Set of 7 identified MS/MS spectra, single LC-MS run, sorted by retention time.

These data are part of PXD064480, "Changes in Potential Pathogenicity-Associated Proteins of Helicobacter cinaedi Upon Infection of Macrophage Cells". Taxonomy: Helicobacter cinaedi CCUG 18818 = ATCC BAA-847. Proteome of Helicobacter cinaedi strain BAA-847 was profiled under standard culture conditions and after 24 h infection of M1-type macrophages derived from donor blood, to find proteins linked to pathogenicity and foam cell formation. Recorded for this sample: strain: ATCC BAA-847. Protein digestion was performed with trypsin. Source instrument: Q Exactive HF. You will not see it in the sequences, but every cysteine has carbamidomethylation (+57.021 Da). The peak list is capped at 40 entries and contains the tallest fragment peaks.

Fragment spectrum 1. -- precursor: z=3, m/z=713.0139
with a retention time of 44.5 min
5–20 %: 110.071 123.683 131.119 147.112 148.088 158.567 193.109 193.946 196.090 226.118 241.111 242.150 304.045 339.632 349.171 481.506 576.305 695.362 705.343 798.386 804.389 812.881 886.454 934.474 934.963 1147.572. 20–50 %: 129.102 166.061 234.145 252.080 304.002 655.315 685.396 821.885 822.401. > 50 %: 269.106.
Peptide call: MHPKPCTHTELVENLDSK via the M+1 peak
Match confidence: 0.90
Order not fixed by the main ion series: M1-H2, P3-K4, P5-H8, T9-V12, N14-L15
Fragment matches:
110.071	H immonium
129.102	y1-H2O
147.112	y1
234.145	y2
241.111	a2
269.106	b2
349.171	y3
576.305	y5
705.343	y6
812.881	y14-H2O++
821.885	y14++
934.474	y16++
1147.572	y10

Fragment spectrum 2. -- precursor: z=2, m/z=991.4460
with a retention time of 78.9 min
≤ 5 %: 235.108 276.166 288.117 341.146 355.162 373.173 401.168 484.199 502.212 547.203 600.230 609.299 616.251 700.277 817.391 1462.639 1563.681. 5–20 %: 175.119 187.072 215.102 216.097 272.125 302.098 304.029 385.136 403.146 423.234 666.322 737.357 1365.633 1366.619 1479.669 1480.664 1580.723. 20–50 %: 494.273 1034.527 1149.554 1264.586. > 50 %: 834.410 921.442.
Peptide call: VDGETNTDDLSPAGDAFTR via the M+1 peak
Match confidence: 0.99
Species: Helicobacter cinaedi
Order not fixed by the main ion series: V1-D2
Fragment matches:
175.119	y1
187.072	int GE
215.102	b2
216.097	int TN
272.125	b3
276.166	y2
288.117	int GET
302.098	int DGE
341.146	int PAGD
373.173	a4
401.168	b4
403.146	int DGET
423.234	y3
484.199	b5-H2O
494.273	y4
502.212	b5
609.299	y5
616.251	b6
666.322	y6
700.277	b7-NH3
737.357	y7
817.391	y8-NH3
834.410	y8
921.442	y9
1034.527	y10
1149.554	y11
1264.586	y12
1365.633	y13
1462.639	y14-NH3
1479.669	y14
1480.664	y14 isotope
1563.681	y15-NH3
1580.723	y15

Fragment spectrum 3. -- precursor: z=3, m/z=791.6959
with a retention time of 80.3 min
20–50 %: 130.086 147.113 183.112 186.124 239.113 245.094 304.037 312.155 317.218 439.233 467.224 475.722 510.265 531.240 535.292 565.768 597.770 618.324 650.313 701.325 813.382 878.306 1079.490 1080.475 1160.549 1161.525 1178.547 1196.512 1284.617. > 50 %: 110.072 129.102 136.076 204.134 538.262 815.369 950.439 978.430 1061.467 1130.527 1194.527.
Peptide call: LDTHAYGGYTVPM(+15.99)HYDSMIGK via the M+1 peak
Match confidence: 0.99
Species: Helicobacter cinaedi
Order not fixed by the main ion series: L1-H4, T10-V11, P12-M13, S17-M18
Fragment matches:
110.072	H immonium
129.102	y1-H2O
130.086	y1-NH3
136.076	Y immonium
147.113	y1
186.124	y2-H2O
204.134	y2
239.113	int TH
245.094	int PM(+15.99)
312.155	b3-H2O
317.218	y3
439.233	a4
467.224	b4
475.722	y8++
510.265	a5
531.240	b10-H2O++
535.292	y5
538.262	b5
565.768	y10-CH4SO++
597.770	y10++
650.313	y6
701.325	b6
813.382	y7
815.369	b8
950.439	y8
978.430	b9
1061.467	b10-H2O
1130.527	y10-CH4SO
1178.547	b11
1194.527	y10

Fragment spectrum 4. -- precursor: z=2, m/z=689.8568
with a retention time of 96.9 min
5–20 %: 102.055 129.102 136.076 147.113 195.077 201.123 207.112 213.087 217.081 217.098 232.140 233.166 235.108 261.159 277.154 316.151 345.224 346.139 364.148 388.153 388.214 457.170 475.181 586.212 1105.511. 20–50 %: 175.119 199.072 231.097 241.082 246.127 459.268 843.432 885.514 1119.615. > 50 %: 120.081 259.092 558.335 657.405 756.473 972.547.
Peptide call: EEFSEVVVNIGR via the M+1 peak
Match confidence: 0.99
Species: Helicobacter cinaedi
Order not fixed by the main ion series: none
Fragment matches:
102.055	a1
120.081	F immonium
175.119	y1
199.072	int SE-H2O
207.112	int FS-CO
217.081	int SE
217.098	int FS-H2O
231.097	a2
232.140	y2
235.108	int FS
241.082	b2-H2O
259.092	b2
316.151	int SEV
345.224	y3
346.139	int EFS-H2O
364.148	int EFS
388.153	b3-H2O
459.268	y4
475.181	b4-H2O
558.335	y5
657.405	y6
756.473	y7
885.514	y8
972.547	y9
1119.615	y10

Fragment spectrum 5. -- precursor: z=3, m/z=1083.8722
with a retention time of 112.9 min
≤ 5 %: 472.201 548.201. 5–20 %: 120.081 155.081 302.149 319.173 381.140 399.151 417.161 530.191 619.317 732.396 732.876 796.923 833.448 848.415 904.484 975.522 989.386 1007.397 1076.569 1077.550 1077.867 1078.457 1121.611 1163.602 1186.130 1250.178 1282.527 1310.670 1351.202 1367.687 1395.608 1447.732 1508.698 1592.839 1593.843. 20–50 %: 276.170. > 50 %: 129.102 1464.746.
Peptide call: EADTMSDKEAFGIIFKPGFSTAATISNVSGR via the M+2 peak
Match confidence: 0.99
Species: Helicobacter cinaedi
Order not fixed by the main ion series: E1-T4, S6-E9, A10-G12, S26-V28, S29-R31
Fragment matches:
120.081	F immonium
155.081	int PG
276.170	int FK
302.149	y3-NH3
319.173	y3
399.151	b4-H2O
417.161	b4
530.191	b5-H2O
548.201	b5
619.317	y6
732.396	y7
732.876	y15++
796.923	y16++
833.448	y8
904.484	y9
975.522	y10
989.386	b9-H2O
1007.397	b9
1076.569	y11
1163.602	y12
1282.527	b12
1310.670	y13
1367.687	y14
1395.608	b13
1464.746	y15
1508.698	b14
1592.839	y16
1593.843	y16 isotope

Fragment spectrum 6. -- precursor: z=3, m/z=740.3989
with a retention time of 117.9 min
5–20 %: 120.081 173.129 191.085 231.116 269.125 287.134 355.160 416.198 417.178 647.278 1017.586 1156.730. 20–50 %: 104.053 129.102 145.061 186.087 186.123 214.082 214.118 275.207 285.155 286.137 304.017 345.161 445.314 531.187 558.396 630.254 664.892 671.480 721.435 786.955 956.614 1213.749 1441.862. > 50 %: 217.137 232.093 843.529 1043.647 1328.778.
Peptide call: SGSMANVMIN(+0.98)GISIGDIIGIKK
Match confidence: 0.90
Mass error: +2.1 ppm
Species: Helicobacter cinaedi
Order not fixed by the main ion series: S1-G2, M4-V7, G15-D16, G19-I20
Fragment matches:
104.053	M immonium
129.102	y1-H2O
145.061	b2
186.087	int AN
186.123	int NV-CO
214.082	b3-H2O
214.118	int NV
231.116	int VM
232.093	b3
275.207	y2
285.155	int ANV
286.137	int IN(+0.98)G
345.161	int NVM
416.198	int MANV
417.178	int MIN(+0.98)G
445.314	y4
531.187	b6-NH3
558.396	y5
630.254	b7-NH3
647.278	b7
664.892	y13++
671.480	y6
721.435	y14++
786.955	y15++
843.529	y8
956.614	y9
1043.647	y10
1156.730	y11
1213.749	y12
1328.778	y13
1441.862	y14

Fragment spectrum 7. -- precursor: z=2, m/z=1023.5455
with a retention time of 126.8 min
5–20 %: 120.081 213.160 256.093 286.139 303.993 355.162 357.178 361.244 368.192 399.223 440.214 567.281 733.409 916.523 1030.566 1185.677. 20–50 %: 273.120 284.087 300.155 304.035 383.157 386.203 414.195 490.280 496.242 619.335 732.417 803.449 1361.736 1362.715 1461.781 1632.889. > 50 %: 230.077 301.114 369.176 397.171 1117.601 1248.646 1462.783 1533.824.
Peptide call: NN(+0.98)AIVATLMSNLALEETLK
Match confidence: 0.98
Mass error: +2.4 ppm
Species: Helicobacter cinaedi
Order not fixed by the main ion series: N1-N2, T17-K19
Fragment matches:
213.160	int IV
230.077	b2
273.120	a3
284.087	b3-NH3
300.155	int N(+0.98)AI
301.114	b3
361.244	y3
386.203	a4
397.171	b4-NH3
399.223	int N(+0.98)AIV
414.195	b4
490.280	y4
496.242	b5-NH3
567.281	b6-NH3
619.335	y5
732.417	y6
803.449	y7
916.523	y8
1030.566	y9
1117.601	y10
1248.646	y11
1361.736	y12
1462.783	y13
1533.824	y14
1632.889	y15